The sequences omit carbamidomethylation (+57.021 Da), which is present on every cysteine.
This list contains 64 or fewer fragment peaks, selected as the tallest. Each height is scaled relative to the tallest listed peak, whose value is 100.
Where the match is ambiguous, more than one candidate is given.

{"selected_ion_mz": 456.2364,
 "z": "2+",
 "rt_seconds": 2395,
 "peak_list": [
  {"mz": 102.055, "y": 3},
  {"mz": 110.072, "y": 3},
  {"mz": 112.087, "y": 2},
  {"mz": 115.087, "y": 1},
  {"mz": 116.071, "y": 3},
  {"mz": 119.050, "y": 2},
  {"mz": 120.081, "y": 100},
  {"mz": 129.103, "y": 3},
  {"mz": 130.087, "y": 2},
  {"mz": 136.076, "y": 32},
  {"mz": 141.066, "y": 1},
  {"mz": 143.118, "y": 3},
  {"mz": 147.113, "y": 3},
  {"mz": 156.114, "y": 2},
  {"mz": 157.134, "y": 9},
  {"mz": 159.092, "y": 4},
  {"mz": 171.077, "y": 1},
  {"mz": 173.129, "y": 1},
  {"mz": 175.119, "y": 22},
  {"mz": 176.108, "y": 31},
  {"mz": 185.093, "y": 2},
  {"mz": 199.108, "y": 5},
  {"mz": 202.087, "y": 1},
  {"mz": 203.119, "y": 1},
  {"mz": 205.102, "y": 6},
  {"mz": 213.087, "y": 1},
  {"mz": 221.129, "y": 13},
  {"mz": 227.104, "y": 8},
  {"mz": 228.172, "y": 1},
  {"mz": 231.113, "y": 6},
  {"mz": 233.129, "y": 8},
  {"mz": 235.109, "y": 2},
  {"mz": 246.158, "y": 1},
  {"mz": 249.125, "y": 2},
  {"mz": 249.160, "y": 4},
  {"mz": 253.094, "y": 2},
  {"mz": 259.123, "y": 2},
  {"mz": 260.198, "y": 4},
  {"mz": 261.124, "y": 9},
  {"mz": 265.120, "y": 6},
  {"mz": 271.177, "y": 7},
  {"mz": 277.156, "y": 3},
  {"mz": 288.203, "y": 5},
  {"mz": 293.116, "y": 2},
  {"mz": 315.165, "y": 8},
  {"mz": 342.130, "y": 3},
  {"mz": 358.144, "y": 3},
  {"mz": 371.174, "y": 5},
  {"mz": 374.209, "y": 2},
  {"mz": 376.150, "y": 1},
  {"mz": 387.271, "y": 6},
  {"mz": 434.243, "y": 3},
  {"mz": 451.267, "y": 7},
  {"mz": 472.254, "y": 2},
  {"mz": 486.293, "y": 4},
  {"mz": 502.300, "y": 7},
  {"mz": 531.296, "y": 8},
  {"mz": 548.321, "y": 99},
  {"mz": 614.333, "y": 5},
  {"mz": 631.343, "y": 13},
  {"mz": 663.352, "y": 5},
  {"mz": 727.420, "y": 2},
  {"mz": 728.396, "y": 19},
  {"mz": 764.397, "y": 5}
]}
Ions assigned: y1 at 175.119, y2 at 288.203, y3 at 451.267, y4 at 548.321, y5 at 663.352, y6 at 764.397, b2 at 249.125, y2-NH3 at 271.177, y3-NH3 at 434.243, y4-NH3 at 531.296, b2-H2O at 231.113, a2 at 221.129, int(DP-CO) at 185.093, int(DP) at 213.087, int(PY-CO) at 233.129, int(YL-CO) at 249.160, int(PY) at 261.124, int(YL) at 277.156, int(PYL) at 374.209, int(DPY) at 376.150, R-NH3 immonium at 112.087, F immonium at 120.081, Y immonium at 136.076
Candidates: {"FTDPYLR": 0.99}
PTMs: none
Formula: C43H62N10O12
Theoretical neutral mass: 910.4549 Da
Measured neutral mass: 910.458 Da
Residues whose order the peaks leave open: none

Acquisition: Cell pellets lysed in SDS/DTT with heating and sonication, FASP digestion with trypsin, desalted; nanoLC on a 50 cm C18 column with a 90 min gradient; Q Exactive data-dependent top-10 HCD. Conditions of this sample: material: cell pellet. Proteins were proteolysed with trypsin. Tandem mass spectra were obtained on Q Exactive.